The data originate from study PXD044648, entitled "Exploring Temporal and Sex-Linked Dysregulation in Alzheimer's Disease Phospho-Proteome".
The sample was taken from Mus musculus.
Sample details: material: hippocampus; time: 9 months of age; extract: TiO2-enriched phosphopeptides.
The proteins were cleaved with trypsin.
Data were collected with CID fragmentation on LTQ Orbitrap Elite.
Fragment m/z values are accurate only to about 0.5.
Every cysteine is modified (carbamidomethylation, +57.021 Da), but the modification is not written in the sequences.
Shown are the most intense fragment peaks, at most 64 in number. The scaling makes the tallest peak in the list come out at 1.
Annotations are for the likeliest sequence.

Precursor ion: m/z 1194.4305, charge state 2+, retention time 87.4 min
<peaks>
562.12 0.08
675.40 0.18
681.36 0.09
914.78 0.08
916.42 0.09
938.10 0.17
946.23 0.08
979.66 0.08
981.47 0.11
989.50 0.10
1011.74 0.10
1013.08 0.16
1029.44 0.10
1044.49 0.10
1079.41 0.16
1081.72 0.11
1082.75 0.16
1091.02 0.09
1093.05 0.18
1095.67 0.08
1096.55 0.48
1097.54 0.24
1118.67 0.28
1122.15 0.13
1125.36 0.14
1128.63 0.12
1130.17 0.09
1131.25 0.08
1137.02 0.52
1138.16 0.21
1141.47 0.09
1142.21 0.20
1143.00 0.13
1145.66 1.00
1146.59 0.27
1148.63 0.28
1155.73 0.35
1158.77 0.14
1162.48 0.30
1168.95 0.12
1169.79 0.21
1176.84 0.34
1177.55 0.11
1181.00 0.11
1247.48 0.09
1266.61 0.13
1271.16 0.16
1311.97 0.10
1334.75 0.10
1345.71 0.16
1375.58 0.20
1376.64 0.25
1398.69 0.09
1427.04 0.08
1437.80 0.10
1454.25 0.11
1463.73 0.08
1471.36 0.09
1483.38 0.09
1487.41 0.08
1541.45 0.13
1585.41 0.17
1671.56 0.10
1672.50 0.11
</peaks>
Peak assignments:
  562.12 b(4)
  675.40 b(5)
  1013.08 y(8)
  1142.21 y(9)
  1145.66 precursor-H3PO4(2+)
  1271.16 y(10)
  1375.58 b(11)
  1471.36 y(12)
  1487.41 y(13)-H3PO4
  1585.41 y(13)
  1671.56 b(13)
  1672.50 b(13) M+1
Leading candidate: FVEWLQNAEEES(+79.97)ES(+79.97)EGEES
How sure: 0.60
Lower-ranked matches: FVEWLQNAEEES(+79.97)ESEGEES(+79.97) - 0.25; FVEWLQNAEEESES(+79.97)EGEES(+79.97) - 0.05
Localization is not certain.
From protein: eIF5-mimic protein 1 (Bzw2, Q91VK1)
Location: 401-419